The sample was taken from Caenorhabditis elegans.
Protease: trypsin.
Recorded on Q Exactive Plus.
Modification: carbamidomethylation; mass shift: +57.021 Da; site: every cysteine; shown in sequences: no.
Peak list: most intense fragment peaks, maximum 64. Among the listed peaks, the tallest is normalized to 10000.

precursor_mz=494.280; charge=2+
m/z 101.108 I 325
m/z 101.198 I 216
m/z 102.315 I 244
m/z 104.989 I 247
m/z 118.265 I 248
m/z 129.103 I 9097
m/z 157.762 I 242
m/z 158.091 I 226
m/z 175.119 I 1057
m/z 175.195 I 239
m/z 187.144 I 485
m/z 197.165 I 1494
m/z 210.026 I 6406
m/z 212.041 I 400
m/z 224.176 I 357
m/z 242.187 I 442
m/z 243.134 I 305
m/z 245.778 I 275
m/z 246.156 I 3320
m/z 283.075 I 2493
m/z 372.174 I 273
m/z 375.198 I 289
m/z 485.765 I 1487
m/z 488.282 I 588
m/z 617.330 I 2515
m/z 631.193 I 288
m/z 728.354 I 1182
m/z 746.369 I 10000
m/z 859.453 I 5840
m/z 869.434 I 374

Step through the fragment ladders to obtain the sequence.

A precursor at m/z 494.280 with charge 2+ means a neutral mass of 986.545 Da.

y ions: C-terminus first, starting mass water plus a proton (19.018):
y1 175.119: +156.101 = R
y2 246.156: +71.037 = A
y3 375.198: +129.042 = E
y4 488.282: +113.084 = L/I
y5 617.330: +129.048 = E
y6 746.369: +129.039 = E
y7 859.453: +113.084 = L/I
Step from the final y ion to the whole peptide (MH+): 128.10 = K

The assignment is KIEEIEAR, and calculation gives its mass as 986.540 Da. Telling L from I takes more than these masses.

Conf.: secure
Assignments: y6 746.369 | y7 859.453 | y2 246.156 | y5 617.330 | p-NH3 2+ 485.765 | y6-H2O 728.354 | y1 175.119 | y4 488.282 | b2 242.187 | b2-H2O 224.176 | a1 101.108 | IE internal 243.134 | y3 375.198 | IEE internal 372.174 | y1-NH3 158.091